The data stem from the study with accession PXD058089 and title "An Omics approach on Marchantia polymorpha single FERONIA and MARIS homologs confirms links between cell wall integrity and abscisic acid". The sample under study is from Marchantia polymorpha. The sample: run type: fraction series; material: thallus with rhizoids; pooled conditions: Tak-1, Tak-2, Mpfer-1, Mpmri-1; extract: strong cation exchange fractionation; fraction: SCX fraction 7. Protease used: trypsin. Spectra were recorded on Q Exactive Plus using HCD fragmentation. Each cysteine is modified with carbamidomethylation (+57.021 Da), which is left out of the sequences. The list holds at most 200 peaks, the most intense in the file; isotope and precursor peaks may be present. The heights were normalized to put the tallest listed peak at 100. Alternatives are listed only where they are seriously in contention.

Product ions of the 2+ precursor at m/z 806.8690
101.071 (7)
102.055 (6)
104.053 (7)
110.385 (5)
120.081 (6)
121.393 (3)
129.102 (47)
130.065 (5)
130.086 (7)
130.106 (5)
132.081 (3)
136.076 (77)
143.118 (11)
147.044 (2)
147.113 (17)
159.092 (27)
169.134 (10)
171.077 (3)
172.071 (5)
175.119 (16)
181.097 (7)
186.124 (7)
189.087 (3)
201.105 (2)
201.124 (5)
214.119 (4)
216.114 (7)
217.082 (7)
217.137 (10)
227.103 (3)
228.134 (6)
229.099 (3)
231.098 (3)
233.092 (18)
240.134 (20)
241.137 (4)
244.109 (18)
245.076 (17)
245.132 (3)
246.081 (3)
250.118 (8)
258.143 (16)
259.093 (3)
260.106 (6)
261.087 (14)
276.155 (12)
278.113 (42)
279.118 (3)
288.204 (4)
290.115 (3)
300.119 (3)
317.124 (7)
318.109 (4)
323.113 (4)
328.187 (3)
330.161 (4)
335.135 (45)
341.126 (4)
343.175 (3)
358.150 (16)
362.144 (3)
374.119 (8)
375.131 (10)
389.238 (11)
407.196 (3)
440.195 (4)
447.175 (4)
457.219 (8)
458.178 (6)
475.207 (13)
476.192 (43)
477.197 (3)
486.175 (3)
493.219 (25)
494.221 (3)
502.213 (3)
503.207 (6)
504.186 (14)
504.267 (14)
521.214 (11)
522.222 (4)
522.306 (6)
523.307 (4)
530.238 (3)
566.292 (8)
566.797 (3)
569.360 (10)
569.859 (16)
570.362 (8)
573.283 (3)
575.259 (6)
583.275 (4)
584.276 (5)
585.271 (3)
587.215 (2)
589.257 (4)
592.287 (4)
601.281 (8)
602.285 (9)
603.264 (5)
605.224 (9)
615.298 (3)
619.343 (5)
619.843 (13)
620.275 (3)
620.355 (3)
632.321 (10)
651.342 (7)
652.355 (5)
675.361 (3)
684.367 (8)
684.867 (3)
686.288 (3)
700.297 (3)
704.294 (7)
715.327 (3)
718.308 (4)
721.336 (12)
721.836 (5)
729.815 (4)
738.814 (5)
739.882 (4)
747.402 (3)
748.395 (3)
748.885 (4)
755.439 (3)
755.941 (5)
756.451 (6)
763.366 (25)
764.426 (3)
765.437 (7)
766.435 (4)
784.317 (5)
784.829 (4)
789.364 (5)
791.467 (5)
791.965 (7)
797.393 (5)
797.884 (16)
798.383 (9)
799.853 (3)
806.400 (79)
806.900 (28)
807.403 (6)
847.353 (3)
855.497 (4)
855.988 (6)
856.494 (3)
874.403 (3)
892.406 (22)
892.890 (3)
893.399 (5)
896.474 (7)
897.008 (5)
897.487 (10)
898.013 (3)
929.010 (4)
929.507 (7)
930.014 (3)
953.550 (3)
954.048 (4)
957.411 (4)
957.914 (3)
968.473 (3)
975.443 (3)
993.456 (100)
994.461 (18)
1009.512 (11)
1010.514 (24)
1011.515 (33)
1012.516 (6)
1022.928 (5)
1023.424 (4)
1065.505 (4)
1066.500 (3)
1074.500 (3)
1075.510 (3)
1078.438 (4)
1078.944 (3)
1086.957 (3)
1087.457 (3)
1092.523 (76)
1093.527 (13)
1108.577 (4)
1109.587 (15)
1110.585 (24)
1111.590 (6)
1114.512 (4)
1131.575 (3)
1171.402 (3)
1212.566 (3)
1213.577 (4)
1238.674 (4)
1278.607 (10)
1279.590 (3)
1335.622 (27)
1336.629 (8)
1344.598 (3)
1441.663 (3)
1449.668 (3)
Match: YNGWVTEMQDIEK
Estimated probability: 0.99
Formula: C71H105N17O24S; Calculated monoisotopic mass: 1611.7239 Da; Share of listed intensity explained: 46%; Precursor neutral mass: 1611.723 Da; Order not shown by the fragments: none
Labelled peaks: 101.071 immonium Q | 102.055 immonium E | 104.053 immonium M | 129.102 y1-H2O | 130.086 y1-NH3 | 130.106 y1-H2O isotope | 136.076 immonium Y | 147.113 y1 | 159.092 immonium W | 172.071 internal NG | 201.124 internal VT | 216.114 internal GW-CO | 231.098 internal TE | 244.109 internal GW | 250.118 a2 | 258.143 y2-H2O | 260.106 b2-H2O | 261.087 b2-NH3 | 276.155 y2 | 278.113 b2 | 279.118 b2 isotope | 317.124 b3-H2O | 318.109 b3-NH3 | 335.135 b3 | 343.175 internal GWV | 358.150 internal NGW | 375.131 internal MQD | 389.238 y3 | 457.219 internal NGWV | 493.219 a4 | 494.221 a4 isotope | 503.207 b4-H2O | 504.186 b4-NH3 | 504.267 y4 | 521.214 b4 | 522.222 b4 isotope | 615.298 y5-NH3 | 632.321 y5 | 721.336 b6 | 763.366 y6 | 874.403 y7-H2O | 892.406 y7 | 975.443 y8-H2O | 993.456 y8 | 994.461 y8 isotope | 1092.523 y9 | 1093.527 y9 isotope | 1278.607 y10 | 1335.622 y11 | 1336.629 y11 isotope | 1449.668 y12
Probably co-isolated: DEEKVNMIEAYLR, charge 2, m/z 805.40; its peaks: 175.119 y1 | 245.076 b2 | 288.204 y2 | 374.119 b3 | 502.213 b4 | 522.306 y4 | 601.281 b5 | 651.342 y5 | 715.327 b6 | 764.426 y6 | 1009.512 y8 | 1108.577 y9